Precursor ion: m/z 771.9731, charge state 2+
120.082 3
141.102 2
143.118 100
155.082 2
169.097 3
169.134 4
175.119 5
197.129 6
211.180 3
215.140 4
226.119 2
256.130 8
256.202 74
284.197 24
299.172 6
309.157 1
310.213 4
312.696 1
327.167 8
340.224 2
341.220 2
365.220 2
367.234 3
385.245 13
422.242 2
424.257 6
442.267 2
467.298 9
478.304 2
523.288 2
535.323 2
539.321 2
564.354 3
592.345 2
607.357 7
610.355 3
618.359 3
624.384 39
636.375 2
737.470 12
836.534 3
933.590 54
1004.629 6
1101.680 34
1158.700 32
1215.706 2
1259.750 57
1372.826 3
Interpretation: [+57.0215]-IITGPAPVLPPAALR (85%) / another sequence or form (15%)
Modified residues: carbamidomethylation on the N-terminus
Intensity explained: 94%
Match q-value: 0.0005
Source protein: KH domain-containing RNA-binding protein QKI (QKI, Q96PU8)
Location: 228-242
Species: Homo sapiens
Measured neutral mass: 1541.932 Da
Order not shown by the fragments: P10-L14
Annotation:
141.10  internal-PA-CO
143.12  a1+
155.08  internal-GP
169.10  internal-PA
169.13  internal-PV-CO
175.12  y1+
197.13  internal-PV
215.14  internal-IT
226.12  internal-GPA
256.13  internal-TGP
256.20  a2+
284.20  b2+
310.21  internal-PVL
327.17  internal-TGPA
365.22  internal-PAPV
367.23  b3-H2O+
385.25  b3+
424.26  b4-H2O+
442.27  b4+
467.30  y9++
478.30  internal-PAPVL
539.32  b5+
592.35  b6-H2O+
607.36  y6-NH3+
610.36  b6+
624.38  y6+
737.47  y7+
836.53  y8+
933.59  y9+
1004.63  y10+
1101.68  y11+
1158.70  y12+
1259.75  y13+
1372.83  y14+

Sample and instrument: Organism(s): Homo sapiens. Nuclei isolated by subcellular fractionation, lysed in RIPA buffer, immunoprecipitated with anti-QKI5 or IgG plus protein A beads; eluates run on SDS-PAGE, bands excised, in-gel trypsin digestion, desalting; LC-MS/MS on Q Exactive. Sample conditions: strain: THP-1; material: nuclear lysate; treatment: anti-QKI5 immunoprecipitation. Proteins were proteolysed with trypsin. Acquired on Q Exactive with HCD.